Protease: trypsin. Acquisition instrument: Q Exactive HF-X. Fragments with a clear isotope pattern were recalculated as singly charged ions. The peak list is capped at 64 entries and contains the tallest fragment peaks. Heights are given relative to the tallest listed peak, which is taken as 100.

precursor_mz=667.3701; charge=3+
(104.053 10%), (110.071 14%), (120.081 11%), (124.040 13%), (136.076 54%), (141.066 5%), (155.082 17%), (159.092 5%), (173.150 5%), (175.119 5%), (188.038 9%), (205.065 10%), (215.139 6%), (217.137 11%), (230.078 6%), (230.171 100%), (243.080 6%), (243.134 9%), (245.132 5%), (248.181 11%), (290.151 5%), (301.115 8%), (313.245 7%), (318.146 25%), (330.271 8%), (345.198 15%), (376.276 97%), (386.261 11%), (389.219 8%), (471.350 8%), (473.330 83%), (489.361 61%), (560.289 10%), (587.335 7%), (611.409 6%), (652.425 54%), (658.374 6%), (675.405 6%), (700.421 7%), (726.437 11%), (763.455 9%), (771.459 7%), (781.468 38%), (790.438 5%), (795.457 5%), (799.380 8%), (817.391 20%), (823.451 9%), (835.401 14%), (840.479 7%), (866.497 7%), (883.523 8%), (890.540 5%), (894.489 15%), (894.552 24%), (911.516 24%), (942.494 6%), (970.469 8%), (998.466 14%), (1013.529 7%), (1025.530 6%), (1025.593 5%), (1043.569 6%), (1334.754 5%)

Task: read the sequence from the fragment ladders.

The precursor appears at m/z 667.3701 with charge 3+; its neutral mass is 1999.088 Da.

Starting from water plus a proton (19.018), the y series reads from the C-terminus:
y1 376.276: +357.258 = K(+229.16)
y2 489.361: +113.085 = L/I
y3 652.425: +163.064 = Y
y4 781.468: +129.043 = E
y5 894.552: +113.084 = L/I
y6 1025.593: +131.041 = M
From: last y ion; to: whole peptide (MH+); difference: 974.50 = unidentified residues

b ladder (N-terminus first), start = proton (1.007):
b2 205.065: +204.058 = a gap (could be G + M(+15.99), in either order)
b3 318.146: +113.081 = L/I
b4 675.405: +357.259 = K(+229.16)
b5 790.438: +115.033 = D

b 790.438 plus y 1025.593 differs from the neutral mass plus two protons by 185.07 = a gap (could be A + N, or G + Q, in either order)

These singly charged ions give only part of the sequence: [gap 204.058]LK(tmt)D[gap 185.07]MLEYLK(tmt). Any L could be I.

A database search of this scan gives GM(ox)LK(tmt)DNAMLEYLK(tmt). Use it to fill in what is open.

GM(ox) accounts for the 204.058 gap (calc. 204.057).
NA accounts for the 185.07 gap (calc. 185.080).
Total: 1999.089 Da calculated, 1999.088 Da from the precursor.

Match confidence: 0.99
Identified fragments: immonium M = 104.053, immonium Y = 136.076, b_2-CH4SO = 141.066, b_2 = 205.065, LE-CO internal = 215.139, ML-CO internal = 217.137, DN internal = 230.078, cleaved tag = 230.171, LE internal = 243.134, ML internal = 245.132, a_3 = 290.151, DNA internal = 301.115, b_3 = 318.146, y_1 = 376.276, y_2-H2O = 471.350, y_2 = 489.361, K(tmt)DN internal = 587.335, b_4-CH4SO = 611.409, y_3 = 652.425, K(tmt)DNA internal = 658.374, b_4 = 675.405, LK(tmt)DN internal = 700.421, b_5-CH4SO = 726.437, y_4-H2O = 763.455, y_4 = 781.468, b_5 = 790.438, b_6-CH4SO = 840.479, y_5 = 894.552, b_7-CH4SO = 911.516, y_6 = 1025.593